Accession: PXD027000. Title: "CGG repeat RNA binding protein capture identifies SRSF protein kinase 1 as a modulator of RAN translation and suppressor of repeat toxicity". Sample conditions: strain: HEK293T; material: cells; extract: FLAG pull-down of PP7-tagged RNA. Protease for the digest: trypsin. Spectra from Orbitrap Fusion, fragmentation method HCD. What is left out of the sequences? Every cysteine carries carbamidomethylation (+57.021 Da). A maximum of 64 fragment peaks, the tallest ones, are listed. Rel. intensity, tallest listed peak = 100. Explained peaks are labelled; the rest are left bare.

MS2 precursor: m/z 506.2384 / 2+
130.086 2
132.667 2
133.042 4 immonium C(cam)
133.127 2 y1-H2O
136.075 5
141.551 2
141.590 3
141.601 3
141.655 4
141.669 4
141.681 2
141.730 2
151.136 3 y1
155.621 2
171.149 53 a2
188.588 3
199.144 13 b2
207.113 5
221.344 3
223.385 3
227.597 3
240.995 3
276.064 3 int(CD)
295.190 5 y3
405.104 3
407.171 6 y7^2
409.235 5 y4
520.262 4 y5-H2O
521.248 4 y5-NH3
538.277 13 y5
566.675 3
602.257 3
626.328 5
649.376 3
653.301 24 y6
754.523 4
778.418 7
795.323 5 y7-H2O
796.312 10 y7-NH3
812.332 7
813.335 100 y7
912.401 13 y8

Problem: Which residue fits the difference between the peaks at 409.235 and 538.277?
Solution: The gap comes to 129.042. The residue that fits is glutamate (E), residue mass 129.043.

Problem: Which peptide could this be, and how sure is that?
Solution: VVCDENGSK(+4) (prob. 0.99)

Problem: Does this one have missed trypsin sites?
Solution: Zero missed sites.